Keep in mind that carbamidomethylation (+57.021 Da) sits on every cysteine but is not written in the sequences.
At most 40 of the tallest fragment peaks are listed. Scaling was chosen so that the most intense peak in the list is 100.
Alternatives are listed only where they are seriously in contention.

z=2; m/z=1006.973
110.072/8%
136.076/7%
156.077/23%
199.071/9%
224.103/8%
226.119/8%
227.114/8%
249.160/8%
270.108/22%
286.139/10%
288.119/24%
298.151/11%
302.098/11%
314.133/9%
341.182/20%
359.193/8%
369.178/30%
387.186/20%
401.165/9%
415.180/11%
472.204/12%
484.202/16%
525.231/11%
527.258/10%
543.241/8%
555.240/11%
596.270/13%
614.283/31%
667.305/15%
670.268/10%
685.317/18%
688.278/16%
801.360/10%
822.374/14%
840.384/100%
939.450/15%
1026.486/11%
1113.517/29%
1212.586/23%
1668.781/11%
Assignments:
y1: 156.077
y2: 227.114
y3: 298.151
y6: 527.258
y7: 614.283
y9: 840.384
y10: 939.450
y11: 1026.486
y12: 1113.517
y13: 1212.586
b3: 288.119
b4: 387.186
b7: 688.278
b8: 801.360
y9-H2O: 822.374
b2-H2O: 199.071
b3-H2O: 270.108
b4-H2O: 369.178
b5-H2O: 484.202
b6-H2O: 555.240
b7-H2O: 670.268
a4: 359.193
internal AVD: 286.139
internal DAD: 302.098
internal PES: 314.133
internal VDAD: 401.165
internal DADI: 415.180
internal PESGT: 472.204
internal PESGTA: 543.241
imm(H): 110.072
Call: ESAVDADIVSSVPESGTAAAH (very strong)
Mods: none
Chemical formula: C83H133N23O35
Calculated mass: 2011.9334 Da
Explained intensity: 82%
Precursor neutral mass: 2011.931 Da

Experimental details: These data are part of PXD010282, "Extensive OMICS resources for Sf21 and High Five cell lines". The study covers Spodoptera frugiperda and Trichoplusia ni. Conditions of this sample: strain: Sf21; material: cells; extract: tryptic peptides, high pH reversed-phase prefractionated; method: MaxQuant Andromeda peak list, HCD FTMS. Peptides were produced with trypsin as the protease. Note that fragments of known charge are reported as if singly charged.